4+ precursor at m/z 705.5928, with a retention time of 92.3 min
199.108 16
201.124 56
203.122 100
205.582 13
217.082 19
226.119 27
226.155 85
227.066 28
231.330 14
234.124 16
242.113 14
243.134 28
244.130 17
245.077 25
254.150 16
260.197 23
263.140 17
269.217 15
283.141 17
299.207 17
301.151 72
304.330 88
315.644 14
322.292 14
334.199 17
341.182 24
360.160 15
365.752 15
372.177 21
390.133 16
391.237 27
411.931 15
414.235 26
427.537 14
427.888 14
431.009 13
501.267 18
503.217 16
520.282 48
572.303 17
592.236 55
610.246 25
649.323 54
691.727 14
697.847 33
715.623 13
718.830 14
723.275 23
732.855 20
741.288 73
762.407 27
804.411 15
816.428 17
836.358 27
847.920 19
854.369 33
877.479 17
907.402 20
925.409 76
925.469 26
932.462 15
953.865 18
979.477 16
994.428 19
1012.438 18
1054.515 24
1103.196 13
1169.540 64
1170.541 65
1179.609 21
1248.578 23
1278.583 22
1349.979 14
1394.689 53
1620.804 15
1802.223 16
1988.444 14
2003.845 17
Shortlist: unidentified
Neutral mass: 2818.342 Da

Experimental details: Protease for the digest: trypsin. Acquired on Q Exactive.